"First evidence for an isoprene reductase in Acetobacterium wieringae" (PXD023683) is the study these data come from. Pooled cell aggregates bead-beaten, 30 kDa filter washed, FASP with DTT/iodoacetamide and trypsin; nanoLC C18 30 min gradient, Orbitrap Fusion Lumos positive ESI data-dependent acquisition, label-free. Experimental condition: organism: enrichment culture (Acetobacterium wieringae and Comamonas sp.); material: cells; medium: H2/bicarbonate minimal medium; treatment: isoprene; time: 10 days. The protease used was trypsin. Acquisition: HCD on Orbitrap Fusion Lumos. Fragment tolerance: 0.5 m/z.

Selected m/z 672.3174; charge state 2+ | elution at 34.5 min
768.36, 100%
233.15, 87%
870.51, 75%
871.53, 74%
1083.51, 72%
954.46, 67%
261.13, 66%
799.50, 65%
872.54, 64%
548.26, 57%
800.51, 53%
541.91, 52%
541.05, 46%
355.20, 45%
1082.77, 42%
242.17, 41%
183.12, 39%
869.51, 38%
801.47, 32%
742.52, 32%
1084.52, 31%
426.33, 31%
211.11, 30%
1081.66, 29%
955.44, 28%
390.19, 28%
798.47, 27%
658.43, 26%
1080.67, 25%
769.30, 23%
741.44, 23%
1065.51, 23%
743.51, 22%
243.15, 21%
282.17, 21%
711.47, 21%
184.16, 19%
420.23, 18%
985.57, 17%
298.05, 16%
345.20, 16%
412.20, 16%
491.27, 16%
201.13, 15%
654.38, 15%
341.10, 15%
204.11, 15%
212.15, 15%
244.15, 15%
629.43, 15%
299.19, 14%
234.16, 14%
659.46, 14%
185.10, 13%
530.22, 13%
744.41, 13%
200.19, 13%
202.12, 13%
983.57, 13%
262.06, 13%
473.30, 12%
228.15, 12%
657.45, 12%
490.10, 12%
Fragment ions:
- y(2), 204.11
- y(4), 420.23
- y(5), 491.27
- y(6), 548.26
- y(7), 711.47
- y(8), 768.36
- y(9), 954.46
- y(10), 1083.51
- b(2), 261.13
- b(3), 390.19
- y(6)-H2O, 530.22
- y(10)-H2O, 1065.51
- a(2), 233.15
- y(8) iso1, 769.30
- y(9) iso1, 955.44
- y(10) iso1, 1084.52
Interpretation: FLEWGYGASEGK (prob. 99%)
Chemical formula: C63H86N14O19; Precursor error: +0.7 ppm; Intensity explained: 34%; Cleavages seen: 8 of 11; Observed mass: 1342.620 Da; Order taken from the database: F1-L2, S9-E10, G11-K12